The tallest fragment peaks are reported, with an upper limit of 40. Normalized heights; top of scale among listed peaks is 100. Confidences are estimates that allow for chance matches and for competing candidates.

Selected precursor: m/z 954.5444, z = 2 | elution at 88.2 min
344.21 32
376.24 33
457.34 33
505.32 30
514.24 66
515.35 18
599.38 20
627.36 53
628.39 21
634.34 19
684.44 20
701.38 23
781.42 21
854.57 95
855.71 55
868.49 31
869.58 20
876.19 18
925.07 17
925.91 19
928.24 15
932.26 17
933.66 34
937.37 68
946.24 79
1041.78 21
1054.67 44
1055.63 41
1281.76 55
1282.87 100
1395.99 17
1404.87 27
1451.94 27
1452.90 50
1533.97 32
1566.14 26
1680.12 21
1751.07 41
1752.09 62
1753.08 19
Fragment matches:
b6	854.57
b3	514.24
y9	1281.76
b6 M+1	855.71
b4	627.36
y7	1054.67
y1	376.24
b2	457.34
b1	344.21
y5	868.49
y2	505.32
y11	1451.94
y4	781.42
b4 M+1	628.39
y5 M+1	869.58
a4	599.38
b5	684.44
y3	634.34
b3 M+1	515.35
Assignment: [TMT6plex]-NLGIGK[Acetyl]VSSFEEK[TMT6plex]
Match probability: 0.99
Elemental formula: C80[13C]8H144N18[15N]2O26
Calculated mass: 1907.0770 Da
Precursor mass error: -1.4 ppm
Matched intensity: 48%
Cleavages seen: 11 of 12
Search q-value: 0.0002
Organism: Homo sapiens
Order not shown by the fragments: V7-S8

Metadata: The sample derives from Homo sapiens. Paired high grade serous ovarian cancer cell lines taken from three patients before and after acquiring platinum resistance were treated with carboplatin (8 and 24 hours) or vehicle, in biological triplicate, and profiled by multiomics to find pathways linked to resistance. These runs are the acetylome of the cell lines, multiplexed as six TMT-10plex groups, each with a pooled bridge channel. Sample details: material: cells; health: high grade serous ovarian cancer; extract: acetyl-lysine peptide enrichment (acetylome); multiplexed conditions: cell line pairs (platinum-sensitive and resistant), carboplatin 8 h, 24 h or vehicle, plus bridge channel. The sample was digested using trypsin. Instrument: Orbitrap Fusion, CID. Fragment m/z values are accurate only to about 0.5.